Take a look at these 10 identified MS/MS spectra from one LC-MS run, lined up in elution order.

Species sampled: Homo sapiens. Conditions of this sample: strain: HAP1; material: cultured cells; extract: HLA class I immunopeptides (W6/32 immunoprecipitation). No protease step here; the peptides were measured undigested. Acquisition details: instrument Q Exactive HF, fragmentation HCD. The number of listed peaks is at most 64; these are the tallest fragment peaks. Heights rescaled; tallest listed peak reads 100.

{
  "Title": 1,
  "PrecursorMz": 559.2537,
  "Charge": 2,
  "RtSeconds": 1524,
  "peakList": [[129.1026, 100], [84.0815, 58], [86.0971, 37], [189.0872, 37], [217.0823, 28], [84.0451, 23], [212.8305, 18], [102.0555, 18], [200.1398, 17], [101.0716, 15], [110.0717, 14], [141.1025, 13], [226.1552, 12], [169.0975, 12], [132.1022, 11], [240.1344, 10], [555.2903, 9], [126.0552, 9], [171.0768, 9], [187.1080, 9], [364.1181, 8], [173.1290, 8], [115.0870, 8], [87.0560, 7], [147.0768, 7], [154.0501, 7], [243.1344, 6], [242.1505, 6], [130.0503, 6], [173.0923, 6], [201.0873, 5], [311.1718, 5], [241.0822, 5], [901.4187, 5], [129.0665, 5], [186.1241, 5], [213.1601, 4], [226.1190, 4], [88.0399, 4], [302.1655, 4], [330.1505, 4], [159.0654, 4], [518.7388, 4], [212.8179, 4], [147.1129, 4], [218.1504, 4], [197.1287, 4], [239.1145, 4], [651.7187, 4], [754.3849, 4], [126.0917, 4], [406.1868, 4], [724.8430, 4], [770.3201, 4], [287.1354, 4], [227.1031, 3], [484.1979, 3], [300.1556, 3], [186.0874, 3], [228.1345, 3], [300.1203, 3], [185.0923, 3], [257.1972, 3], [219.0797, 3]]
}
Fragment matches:
ion	m/z
E-H2O immonium	84.0451
L/I immonium	86.0971
Q immonium	101.0716
E immonium	102.0555
H immonium	110.0717
y1	132.1022
a2	189.0872
b2	217.0823
y2-H2O	242.1505
y2-NH3	243.1344
int(TGQ)	287.1354
b3-CH4SO	300.1203
y3-NH3	300.1556
b3	364.1181
int(M(ox)AQH)	484.1979
y5	555.2903
y7	754.3849
y8	901.4187
Best match: SEM(ox)AQHTGQL
Match confidence: 90%
Explained intensity: 36% | Stretches of unproven order: S1-E2, A4-Q5, H6-Q9

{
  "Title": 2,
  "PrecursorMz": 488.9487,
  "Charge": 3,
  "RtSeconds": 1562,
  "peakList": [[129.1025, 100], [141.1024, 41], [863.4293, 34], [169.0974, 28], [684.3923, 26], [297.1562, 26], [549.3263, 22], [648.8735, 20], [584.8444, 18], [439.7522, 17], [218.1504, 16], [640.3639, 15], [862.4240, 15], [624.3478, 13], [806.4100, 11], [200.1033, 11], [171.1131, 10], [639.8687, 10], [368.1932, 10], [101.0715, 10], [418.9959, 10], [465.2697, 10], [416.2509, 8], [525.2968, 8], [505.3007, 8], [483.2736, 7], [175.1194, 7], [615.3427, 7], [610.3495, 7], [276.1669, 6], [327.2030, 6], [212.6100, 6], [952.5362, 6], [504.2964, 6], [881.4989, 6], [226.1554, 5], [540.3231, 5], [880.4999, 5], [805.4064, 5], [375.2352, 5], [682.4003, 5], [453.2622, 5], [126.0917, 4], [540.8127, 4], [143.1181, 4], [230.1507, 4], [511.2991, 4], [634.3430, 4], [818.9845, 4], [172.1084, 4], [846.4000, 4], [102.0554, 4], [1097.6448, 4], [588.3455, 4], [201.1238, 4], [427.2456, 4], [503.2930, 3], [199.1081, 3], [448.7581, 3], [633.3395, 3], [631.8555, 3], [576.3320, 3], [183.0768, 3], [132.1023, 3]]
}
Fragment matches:
ion	m/z
Q immonium	101.0715
a2	141.1024
b2	169.0974
int(PT-CO)	171.1131
int(AQ-CO)	172.1084
int(PT)	199.1081
int(AQ)	200.1033
y2-NH3	201.1238
y2	218.1504
int(PK)	226.1554
int(TK)	230.1507
b3	297.1562
int(PTK)	327.2030
b4	368.1932
y4	416.2509
prec-NH3(3+)	483.2736
b10(2+)	525.2968
y10-H2O(2+)	540.3231
y10-NH3(2+)	540.8127
y10(2+)	549.3263
y11-NH3(2+)	576.3320
y11(2+)	584.8444
y6	615.3427
b12(2+)	624.3478
y12-H2O(2+)	639.8687
y12-NH3(2+)	640.3639
y12(2+)	648.8735
int(PKRTQA)	682.4003
y13(2+)	684.3923
y10	1097.6448
Best match: PAQAPKRTQAPTKA
Match confidence: 99%
Explained intensity: 52% | Stretches of unproven order: P5-T8, Q9-A10, P11-T12, K13-A14

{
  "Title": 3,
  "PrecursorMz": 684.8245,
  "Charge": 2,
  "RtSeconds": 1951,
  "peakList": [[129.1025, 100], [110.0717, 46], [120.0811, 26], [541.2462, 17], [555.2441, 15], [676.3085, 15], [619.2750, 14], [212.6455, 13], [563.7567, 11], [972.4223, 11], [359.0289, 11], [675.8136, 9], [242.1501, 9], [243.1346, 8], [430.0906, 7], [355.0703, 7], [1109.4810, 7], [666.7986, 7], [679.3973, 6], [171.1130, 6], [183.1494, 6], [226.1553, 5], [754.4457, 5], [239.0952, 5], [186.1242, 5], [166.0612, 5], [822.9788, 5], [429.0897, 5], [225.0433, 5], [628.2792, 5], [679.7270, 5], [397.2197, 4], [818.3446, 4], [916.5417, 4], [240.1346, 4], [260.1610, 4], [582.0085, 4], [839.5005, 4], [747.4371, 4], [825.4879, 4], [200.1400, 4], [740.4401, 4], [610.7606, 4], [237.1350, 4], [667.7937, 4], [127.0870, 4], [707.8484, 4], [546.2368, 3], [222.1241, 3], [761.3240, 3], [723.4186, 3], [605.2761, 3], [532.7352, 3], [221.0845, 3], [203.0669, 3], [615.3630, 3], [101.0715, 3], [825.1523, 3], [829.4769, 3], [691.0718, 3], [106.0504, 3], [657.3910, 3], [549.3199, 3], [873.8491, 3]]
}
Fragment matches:
ion	m/z
Q immonium	101.0715
H immonium	110.0717
y2-H2O	242.1501
y2-NH3	243.1346
y2	260.1610
y3	397.2197
b4	546.2368
b10(2+)	555.2441
b11-NH3(2+)	610.7606
b11(2+)	619.2750
prec-H2O(2+)	675.8136
prec-NH3(2+)	676.3085
b6	761.3240
b7	818.3446
b9	972.4223
b10	1109.4810
Best match: REMETNGPGHQL
Match confidence: 99%
Explained intensity: 31% | Stretches of unproven order: R1-E4, T5-N6, P8-G9

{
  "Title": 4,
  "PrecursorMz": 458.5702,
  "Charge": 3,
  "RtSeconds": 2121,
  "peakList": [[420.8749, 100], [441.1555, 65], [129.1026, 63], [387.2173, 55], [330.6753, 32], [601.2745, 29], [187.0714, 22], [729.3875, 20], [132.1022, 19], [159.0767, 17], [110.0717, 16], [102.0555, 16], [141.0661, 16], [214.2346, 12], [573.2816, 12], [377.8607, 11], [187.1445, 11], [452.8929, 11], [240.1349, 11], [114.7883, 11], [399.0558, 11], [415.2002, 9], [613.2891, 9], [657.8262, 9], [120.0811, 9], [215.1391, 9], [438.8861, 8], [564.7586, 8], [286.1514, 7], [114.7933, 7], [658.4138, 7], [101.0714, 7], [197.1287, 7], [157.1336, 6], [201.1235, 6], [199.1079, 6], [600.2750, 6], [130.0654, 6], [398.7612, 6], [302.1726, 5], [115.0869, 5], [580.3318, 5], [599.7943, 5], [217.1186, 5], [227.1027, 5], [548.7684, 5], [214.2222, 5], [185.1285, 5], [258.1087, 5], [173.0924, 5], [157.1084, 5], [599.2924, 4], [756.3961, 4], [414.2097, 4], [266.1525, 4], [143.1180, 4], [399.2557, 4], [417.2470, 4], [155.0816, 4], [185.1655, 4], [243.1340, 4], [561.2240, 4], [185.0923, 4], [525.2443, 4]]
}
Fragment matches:
ion	m/z
E immonium	102.0555
y1	132.1022
y2-H2O	243.1340
b2	286.1514
y6(2+)	387.2173
y3	417.2470
prec-NH3(3+)	452.8929
b8-NH3(2+)	548.7684
a4	573.2816
b4	601.2745
b9-NH3(2+)	613.2891
y6-NH3	756.3961
Best match: REWEAREREL
Match confidence: 90%
Explained intensity: 22% | Stretches of unproven order: R1-E2, W3-E4, A5-E7, R8-E9

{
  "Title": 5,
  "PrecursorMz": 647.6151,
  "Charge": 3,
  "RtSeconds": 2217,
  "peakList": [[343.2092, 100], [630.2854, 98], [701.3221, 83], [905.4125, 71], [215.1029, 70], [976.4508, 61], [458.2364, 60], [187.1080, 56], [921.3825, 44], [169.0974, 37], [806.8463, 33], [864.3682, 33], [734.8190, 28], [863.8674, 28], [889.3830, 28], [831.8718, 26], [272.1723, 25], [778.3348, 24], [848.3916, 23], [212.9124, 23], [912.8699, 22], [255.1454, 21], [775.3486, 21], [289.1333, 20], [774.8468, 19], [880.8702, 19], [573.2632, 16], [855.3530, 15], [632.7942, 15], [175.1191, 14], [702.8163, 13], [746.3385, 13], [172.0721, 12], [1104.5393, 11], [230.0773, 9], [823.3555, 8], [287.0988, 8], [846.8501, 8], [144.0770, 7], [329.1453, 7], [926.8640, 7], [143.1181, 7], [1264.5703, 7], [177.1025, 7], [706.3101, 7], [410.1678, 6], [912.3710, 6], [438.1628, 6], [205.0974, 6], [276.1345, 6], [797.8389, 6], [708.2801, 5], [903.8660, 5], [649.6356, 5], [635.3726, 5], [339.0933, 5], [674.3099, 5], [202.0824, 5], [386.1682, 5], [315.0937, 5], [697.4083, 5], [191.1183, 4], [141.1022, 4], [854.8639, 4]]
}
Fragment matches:
ion	m/z
int(AP-CO)	141.1022
int(NG-CO)	144.0770
int(AP)	169.0974
int(NG)	172.0721
int(GF-CO)	177.1025
a2	187.1080
int(GSG)	202.0824
int(GF)	205.0974
b2	215.1029
int(DN)	230.0773
int(AGF)	276.1345
int(DNG)	287.0988
b3	329.1453
y3	343.2092
b4	386.1682
y13(2+)	632.7942
y14-CH4SO(2+)	674.3099
y7	701.3221
y15-CH4SO(2+)	702.8163
y14(2+)	706.3101
y15(2+)	734.8190
y16-CH4SO(2+)	746.3385
y17-CH4SO(2+)	774.8468
y17-CH4SO(2+) 13C	775.3486
y16(2+)	778.3348
y17-H2O(2+)	797.8389
y17(2+)	806.8463
y18-CH4SO(2+)	831.8718
y18-H2O(2+)	854.8639
y18-NH3(2+)	855.3530
y18(2+)	863.8674
y18(2+) 13C	864.3682
y19-CH4SO(2+)	889.3830
y9	905.4125
y19-H2O(2+)	912.3710
y19-NH3(2+)	912.8699
y19(2+)	921.3825
y13	1264.5703
Best match: VDNGSGM[+15.9949]CKAGFGGDDAPRA
Match confidence: 85%

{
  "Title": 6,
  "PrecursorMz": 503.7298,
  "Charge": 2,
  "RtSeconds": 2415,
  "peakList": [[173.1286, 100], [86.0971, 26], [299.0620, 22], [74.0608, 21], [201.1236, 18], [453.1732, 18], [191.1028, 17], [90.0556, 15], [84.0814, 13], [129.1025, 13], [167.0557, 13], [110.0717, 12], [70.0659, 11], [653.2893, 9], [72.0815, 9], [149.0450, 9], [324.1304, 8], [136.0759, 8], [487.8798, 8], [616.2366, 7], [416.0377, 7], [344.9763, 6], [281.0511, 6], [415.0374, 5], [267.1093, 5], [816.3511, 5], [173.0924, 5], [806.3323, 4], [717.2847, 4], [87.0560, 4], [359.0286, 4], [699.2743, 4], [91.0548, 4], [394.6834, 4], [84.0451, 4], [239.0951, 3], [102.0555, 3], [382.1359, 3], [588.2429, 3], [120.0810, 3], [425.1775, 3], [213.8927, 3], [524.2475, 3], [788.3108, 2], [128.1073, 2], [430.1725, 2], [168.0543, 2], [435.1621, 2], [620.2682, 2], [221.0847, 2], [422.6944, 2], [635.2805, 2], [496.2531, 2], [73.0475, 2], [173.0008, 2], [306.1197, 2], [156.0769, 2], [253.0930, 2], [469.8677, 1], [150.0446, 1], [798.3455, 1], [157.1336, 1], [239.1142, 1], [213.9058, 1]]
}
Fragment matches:
ion	m/z
T immonium	74.0608
E-H2O immonium	84.0451
L/I immonium	86.0971
y1	90.0556
E immonium	102.0555
H immonium	110.0717
Y immonium	136.0759
y2-H2O	173.0924
a2	173.1286
y2	191.1028
b2	201.1236
int(HE-CO)	239.1142
int(DH)	253.0930
int(HE)	267.1093
int(ADH)	324.1304
int(DHE)	382.1359
int(HEY)	430.1725
int(ADHE)	453.1732
a5	496.2531
b5	524.2475
y5	620.2682
b6-H2O	635.2805
b6	653.2893
y6-H2O	717.2847
b7-H2O	798.3455
y7	806.3323
b7	816.3511
Best match: SLADHEYTA
Match confidence: 99%
Explained intensity: 62% | Stretches of unproven order: S1-L2, A3-D4

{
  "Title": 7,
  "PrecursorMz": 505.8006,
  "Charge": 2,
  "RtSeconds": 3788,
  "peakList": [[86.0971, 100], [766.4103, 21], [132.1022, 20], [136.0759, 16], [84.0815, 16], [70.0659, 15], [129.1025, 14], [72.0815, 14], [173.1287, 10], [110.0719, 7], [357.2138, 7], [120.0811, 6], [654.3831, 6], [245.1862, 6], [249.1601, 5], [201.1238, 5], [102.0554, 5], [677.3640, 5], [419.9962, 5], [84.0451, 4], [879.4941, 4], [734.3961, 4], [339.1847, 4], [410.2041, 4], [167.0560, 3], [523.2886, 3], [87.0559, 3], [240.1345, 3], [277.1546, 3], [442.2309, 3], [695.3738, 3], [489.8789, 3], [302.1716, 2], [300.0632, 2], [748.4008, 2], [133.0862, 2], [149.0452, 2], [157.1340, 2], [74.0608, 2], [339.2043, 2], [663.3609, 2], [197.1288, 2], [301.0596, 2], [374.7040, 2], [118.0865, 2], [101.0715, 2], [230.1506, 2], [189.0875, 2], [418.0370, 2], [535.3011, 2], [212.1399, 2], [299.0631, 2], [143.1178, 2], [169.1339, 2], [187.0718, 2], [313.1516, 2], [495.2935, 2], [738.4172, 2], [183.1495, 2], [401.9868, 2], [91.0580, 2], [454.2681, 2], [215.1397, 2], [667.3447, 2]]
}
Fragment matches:
ion	m/z
P immonium	70.0659
V immonium	72.0815
E-H2O immonium	84.0451
K-NH3 immonium	84.0815
L/I immonium	86.0971
E immonium	102.0554
y1	132.1022
int(VP-CO)	169.1339
int(VP)	197.1288
a2	230.1506
b2-H2O	240.1345
y2	245.1862
int(PGSA)	313.1516
b7-H2O(2+)	339.1847
b3-H2O	339.2043
b3	357.2138
b8-H2O(2+)	374.7040
int(PPGSA)	410.2041
b4	454.2681
int(PPGSAI)	523.2886
y7	654.3831
b7-H2O	677.3640
b7	695.3738
a8	738.4172
b8-H2O	748.4008
b8	766.4103
b9	879.4941
Best match: KEVPPGSAII
Match confidence: 99%
Explained intensity: 66% | Stretches of unproven order: K1-V3, P5-S7

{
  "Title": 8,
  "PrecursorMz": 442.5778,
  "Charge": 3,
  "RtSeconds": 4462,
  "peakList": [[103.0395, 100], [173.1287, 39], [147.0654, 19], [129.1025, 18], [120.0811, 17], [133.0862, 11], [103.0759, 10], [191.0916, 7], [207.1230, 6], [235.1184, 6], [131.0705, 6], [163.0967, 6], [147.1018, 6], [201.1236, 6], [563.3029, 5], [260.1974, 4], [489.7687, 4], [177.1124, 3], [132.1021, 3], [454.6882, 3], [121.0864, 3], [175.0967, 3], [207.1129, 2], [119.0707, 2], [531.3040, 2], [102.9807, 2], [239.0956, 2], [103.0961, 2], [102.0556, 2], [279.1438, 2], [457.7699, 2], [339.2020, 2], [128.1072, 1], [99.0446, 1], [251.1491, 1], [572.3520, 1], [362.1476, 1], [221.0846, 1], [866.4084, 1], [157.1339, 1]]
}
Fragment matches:
ion	m/z
F immonium	120.0811
F immonium 13C	121.0864
y1	132.1021
a2	173.1287
b2	201.1236
y2	260.1974
y8-CH4SO(2+)	457.7699
y8(2+)	489.7687
y9-CH4SO(2+)	531.3040
y9(2+)	563.3029
Best match: SLFSDKQM(ox)IKL
Match confidence: 90%
Explained intensity: 27% | Stretches of unproven order: S1-L2, S4-I9

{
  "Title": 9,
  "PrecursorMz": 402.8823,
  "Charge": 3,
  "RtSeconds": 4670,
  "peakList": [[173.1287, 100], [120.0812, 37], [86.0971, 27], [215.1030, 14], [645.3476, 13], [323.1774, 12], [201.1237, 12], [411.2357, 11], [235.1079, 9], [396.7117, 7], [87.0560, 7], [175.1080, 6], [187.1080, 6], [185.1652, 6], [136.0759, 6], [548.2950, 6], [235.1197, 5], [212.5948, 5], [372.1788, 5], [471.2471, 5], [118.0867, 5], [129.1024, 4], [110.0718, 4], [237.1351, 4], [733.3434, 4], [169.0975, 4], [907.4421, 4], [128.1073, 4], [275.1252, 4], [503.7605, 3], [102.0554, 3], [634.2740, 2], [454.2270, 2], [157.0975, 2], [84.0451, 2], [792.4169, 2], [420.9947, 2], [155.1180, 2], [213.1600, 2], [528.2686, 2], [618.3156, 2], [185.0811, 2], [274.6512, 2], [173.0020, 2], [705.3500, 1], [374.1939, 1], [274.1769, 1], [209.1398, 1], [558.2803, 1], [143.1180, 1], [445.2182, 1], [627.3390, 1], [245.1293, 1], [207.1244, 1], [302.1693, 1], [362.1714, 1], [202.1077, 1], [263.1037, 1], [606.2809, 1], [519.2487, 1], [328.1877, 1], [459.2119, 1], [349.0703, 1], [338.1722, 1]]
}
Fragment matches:
ion	m/z
L/I immonium	86.0971
H immonium	110.0718
y1	118.0867
F immonium	120.0812
y2-H2O	157.0975
a2	173.1287
y2	175.1080
int(LV-CO)	185.1652
int(VD-CO)	187.1080
b2	201.1237
int(PH-CO)	207.1244
int(HV-CO)	209.1398
int(LV)	213.1600
int(VD)	215.1030
int(DF-CO)	235.1079
int(PH)	235.1197
int(HV)	237.1351
int(FP)	245.1293
int(DF)	263.1037
y3	274.1769
y5(2+)	274.6512
int(HH)	275.1252
y6(2+)	323.1774
int(LVD)	328.1877
int(VDF)	362.1714
int(PHH)	372.1788
int(HHV)	374.1939
y7(2+)	396.7117
y4	411.2357
y8-H2O(2+)	445.2182
y8(2+)	454.2270
int(PHHV)	471.2471
y9(2+)	503.7605
int(FPHH)	519.2487
int(PHHVG)	528.2686
y5	548.2950
y6	645.3476
y7	792.4169
y8	907.4421
Best match: SLVDFPHHVGV
Match confidence: 99%
Explained intensity: 84% | Stretches of unproven order: S1-L2

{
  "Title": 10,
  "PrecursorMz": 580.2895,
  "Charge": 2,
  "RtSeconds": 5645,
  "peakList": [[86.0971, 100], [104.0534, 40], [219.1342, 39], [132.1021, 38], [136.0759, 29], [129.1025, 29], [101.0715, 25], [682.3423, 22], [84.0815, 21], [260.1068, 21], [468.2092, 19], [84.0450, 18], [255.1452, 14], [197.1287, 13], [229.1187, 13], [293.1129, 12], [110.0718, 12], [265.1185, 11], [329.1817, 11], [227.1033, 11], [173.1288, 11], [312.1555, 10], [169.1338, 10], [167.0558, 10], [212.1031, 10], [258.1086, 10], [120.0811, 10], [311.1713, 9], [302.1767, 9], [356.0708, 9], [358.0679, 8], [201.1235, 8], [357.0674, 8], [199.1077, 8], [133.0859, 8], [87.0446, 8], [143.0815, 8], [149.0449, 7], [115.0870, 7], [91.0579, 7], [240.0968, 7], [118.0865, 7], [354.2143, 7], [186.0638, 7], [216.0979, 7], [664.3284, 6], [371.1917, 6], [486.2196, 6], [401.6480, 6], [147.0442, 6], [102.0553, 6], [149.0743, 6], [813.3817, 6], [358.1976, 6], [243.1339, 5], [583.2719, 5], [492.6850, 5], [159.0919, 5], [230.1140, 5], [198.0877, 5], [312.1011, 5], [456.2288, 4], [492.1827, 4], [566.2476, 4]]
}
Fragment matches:
ion	m/z
E-H2O immonium	84.0450
L/I immonium	86.0971
a1	101.0715
E immonium	102.0553
M immonium	104.0534
y1	132.1021
int(PV-CO)	169.1338
int(PV)	197.1287
int(QS-H2O)	198.0877
y2-H2O	201.1235
int(QS)	216.0979
y2	219.1342
int(ID)	229.1187
a2	230.1140
b2-H2O	240.0968
int(EI)	243.1339
b2	258.1086
int(MQ)	260.1068
int(DPV)	312.1555
y3-H2O	329.1817
b3	371.1917
int(PVMQ)	456.2288
b4-H2O	468.2092
b4	486.2196
b5-NH3	566.2476
b5	583.2719
b6-H2O	664.3284
b6	682.3423
b7	813.3817
Best match: QEIDPVMQSL
Match confidence: 99%
Explained intensity: 58% | Stretches of unproven order: Q1-E2